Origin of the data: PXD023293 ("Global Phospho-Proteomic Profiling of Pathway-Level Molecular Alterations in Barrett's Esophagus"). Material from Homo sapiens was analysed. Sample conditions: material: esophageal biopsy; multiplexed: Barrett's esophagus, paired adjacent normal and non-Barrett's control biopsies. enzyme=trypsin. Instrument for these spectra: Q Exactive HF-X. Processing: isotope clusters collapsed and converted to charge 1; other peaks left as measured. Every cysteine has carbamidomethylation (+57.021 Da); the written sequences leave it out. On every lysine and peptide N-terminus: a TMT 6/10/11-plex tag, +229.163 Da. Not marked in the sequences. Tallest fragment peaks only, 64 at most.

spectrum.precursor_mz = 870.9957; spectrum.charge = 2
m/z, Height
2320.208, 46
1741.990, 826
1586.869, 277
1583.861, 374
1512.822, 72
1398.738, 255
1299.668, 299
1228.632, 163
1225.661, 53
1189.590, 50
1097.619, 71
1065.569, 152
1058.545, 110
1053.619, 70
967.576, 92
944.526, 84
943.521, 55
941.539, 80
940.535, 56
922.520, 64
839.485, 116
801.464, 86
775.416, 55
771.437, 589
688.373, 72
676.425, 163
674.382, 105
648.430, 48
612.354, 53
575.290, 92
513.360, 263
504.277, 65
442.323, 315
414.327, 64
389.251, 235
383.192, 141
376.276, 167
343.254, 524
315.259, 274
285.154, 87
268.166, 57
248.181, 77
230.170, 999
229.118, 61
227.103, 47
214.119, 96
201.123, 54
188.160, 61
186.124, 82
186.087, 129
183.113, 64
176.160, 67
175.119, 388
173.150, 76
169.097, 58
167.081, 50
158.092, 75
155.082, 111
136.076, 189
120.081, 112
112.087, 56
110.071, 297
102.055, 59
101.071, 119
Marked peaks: 101.071 -> imm. Q | 112.087 -> imm. R-NH3 | 136.076 -> imm. Y | 158.092 -> y1-NH3 | 175.119 -> y1 | 230.170 -> whole tag | 315.259 -> a1 | 343.254 -> b1 | 414.327 -> a2 | 442.323 -> b2 | 513.360 -> b3 | 575.290 -> y6 | 648.430 -> a4 | 676.425 -> b4 | 688.373 -> y7 | 801.464 -> y8 | 839.485 -> b5 | 922.520 -> b6-H2O | 940.535 -> b6 | 1053.619 -> b7 | 1065.569 -> y10 | 1228.632 -> y11 | 1299.668 -> y12 | 1398.738 -> y13
Peptide matches: {"LVAYYTLIGASGQR": "confident"}
Modified residues: only the fixed ones | Molecular formula: C77[13C]4H130N19[15N]O22 | Backbone bonds with an ion: 9 of 13 | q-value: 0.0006 | Protein match: Complement C3 (C3, P01024) | Residues: 531-544 | Observed mass: 1739.977 Da